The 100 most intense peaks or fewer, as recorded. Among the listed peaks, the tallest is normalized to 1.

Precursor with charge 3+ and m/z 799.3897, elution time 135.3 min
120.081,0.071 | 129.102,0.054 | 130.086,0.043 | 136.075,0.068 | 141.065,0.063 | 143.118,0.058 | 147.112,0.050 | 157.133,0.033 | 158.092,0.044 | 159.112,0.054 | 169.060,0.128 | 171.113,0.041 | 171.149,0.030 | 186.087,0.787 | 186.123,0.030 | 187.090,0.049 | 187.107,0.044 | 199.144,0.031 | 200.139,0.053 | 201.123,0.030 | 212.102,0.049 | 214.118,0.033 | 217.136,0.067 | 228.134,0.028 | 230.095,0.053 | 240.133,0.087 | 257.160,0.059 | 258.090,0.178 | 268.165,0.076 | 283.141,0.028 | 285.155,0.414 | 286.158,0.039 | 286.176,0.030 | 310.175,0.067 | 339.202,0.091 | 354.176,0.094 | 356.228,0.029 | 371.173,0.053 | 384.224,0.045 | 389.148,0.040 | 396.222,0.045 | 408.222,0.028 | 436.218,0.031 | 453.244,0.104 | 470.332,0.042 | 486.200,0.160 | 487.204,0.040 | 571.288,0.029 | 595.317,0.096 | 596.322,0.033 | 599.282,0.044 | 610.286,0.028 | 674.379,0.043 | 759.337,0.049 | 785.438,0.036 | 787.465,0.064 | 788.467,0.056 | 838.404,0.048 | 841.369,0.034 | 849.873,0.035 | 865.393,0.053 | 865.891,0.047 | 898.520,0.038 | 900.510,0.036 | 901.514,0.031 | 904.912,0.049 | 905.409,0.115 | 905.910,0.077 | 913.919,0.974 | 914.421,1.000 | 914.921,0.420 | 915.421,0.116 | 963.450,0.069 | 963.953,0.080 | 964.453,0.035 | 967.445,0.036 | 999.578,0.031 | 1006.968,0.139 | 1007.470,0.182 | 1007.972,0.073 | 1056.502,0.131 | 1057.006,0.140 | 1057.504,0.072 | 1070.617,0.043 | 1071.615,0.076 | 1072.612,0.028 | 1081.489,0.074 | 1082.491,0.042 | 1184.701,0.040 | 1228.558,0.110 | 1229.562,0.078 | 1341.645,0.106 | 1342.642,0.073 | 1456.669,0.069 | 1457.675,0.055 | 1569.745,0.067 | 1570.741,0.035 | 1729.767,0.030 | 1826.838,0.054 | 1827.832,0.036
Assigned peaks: 838.40 -> y7, 967.45 -> y8 +E, 1081.49 -> y9 +N, 1228.56 -> y10 +F, 1341.65 -> y11 +L, 1456.67 -> y12 +D, 1569.75 -> y13 +L, 1729.77 -> y14 +C(cam), 865.39 -> y14 2+, 1826.84 -> y15 +P, 913.92 -> y15 2+, 963.45 -> y16 2+ +V, 1006.97 -> y17 2+ +S, 1056.50 -> y18 2+ +V, 186.09 -> b2 +AN, 285.16 -> b3 +V, 384.22 -> b4 +V, 200.14 -> y2-H2O, 201.12 -> y2-NH3, 904.91 -> y15-H2O 2+, 905.41 -> y15-NH3 2+, 169.06 -> b2-NH3, 453.24 -> b5-H2O, 158.09 -> a2, 257.16 -> a3, 356.23 -> a4, 159.11 -> internal-VS-CO, 171.15 -> internal-VV-CO, 186.12 -> internal-NV-CO, 187.11 -> internal-VS, 199.14 -> internal-VV, 214.12 -> internal-NV, 230.10 -> internal-PC(cam)-CO, 258.09 -> internal-PC(cam), 268.17 -> internal-VVS-H2O, 286.18 -> internal-VVS, 371.17 -> internal-PC(cam)L, 389.15 -> internal-C(cam)LD, 486.20 -> internal-PC(cam)LD, 120.08 -> imm F, 136.08 -> imm Y, 187.09 -> b2 iso1, 286.16 -> b3 iso1, 487.20 -> internal-PC(cam)LD iso1, 865.89 -> y14 2+ iso1, 905.91 -> y15-NH3 2+ iso1, 914.42 -> y15 2+ iso1, 914.92 -> y15 2+ iso2, 915.42 -> y15 2+ iso3, 963.95 -> y16 2+ iso1, 964.45 -> y16 2+ iso2, 1007.47 -> y17 2+ iso1, 1007.97 -> y17 2+ iso2, 1057.01 -> y18 2+ iso1, 1057.50 -> y18 2+ iso2, 1082.49 -> y9 iso1, 1229.56 -> y10 iso1, 1342.64 -> y11 iso1, 1457.68 -> y12 iso1, 1570.74 -> y13 iso1, 1827.83 -> y15 iso1
Best candidate: ANVVSVPC(cam)LDLFNEQEAEYKA
Assignment confidence: very high
Modifications: carbamidomethylation on C8; Chemical formula: C105H162N26O36S; Precursor error: +4.5 ppm; Intensity explained: 80%; Bond coverage: 13 of 20; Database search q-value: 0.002

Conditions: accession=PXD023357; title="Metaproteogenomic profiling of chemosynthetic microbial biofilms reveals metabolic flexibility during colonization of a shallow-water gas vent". Sample conditions: organism: microbial mat metagenome (Epsilon- and Gammaproteobacteria); material: filamentous microbial biofilm; setting: shallow-water marine gas vent, about 3 m depth; extract: total protein, Laemmli buffer and urea, in-gel trypsin digest; method: label-free nanoLC-MS/MS, C18, Q Exactive HF, data-dependent acquisition. Cleaved with trypsin.